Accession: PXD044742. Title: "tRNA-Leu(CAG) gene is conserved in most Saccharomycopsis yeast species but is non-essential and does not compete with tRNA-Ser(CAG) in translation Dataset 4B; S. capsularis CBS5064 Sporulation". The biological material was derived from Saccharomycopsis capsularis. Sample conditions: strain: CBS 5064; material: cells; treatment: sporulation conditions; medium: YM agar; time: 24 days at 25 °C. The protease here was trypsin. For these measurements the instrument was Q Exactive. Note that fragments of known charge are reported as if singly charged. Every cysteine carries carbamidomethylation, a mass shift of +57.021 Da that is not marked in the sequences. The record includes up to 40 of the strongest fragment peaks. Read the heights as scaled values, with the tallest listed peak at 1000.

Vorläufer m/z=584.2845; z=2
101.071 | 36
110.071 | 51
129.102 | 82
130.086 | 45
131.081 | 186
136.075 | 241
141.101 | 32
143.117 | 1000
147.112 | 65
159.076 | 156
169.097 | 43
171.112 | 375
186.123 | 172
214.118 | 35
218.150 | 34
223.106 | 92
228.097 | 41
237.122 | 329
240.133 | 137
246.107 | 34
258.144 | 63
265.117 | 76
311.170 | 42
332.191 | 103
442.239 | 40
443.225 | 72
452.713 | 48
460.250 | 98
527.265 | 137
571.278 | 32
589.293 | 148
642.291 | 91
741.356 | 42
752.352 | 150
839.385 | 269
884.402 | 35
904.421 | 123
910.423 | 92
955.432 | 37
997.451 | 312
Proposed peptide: AVSASYEQNAK
Confidence in the match: 0.99
Chemical formula: C49H78N14O19
Theoretical neutral mass: 1166.5568 Da
Precursor mass error: -2.0 ppm
Matched intensity: 74%
Bond coverage: 9 of 10
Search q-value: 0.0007
From protein: Pyruvate kinase (DASC09_000290, A0AAV5QDD5)
Measured neutral mass: 1166.554 Da
Cleavage: one end was not made by the enzyme
Fragment ions:
143.117  a2
171.112  b2
997.451  y9
839.385  y7
136.075  Imm-Y
131.081  internal-SA-CO
159.076  internal-SA
752.352  y6
589.293  y5
240.133  b3-H2O
332.191  y3
460.250  y4
910.423  y8
129.102  y1-H2O
443.225  y4-NH3
147.112  y1
258.144  b3
130.086  y1-NH3
311.170  b4-H2O
228.097  internal-SAS-H2O
442.239  y4-H2O
101.071  Imm-Q
246.107  internal-SAS
218.150  y2
571.278  y5-H2O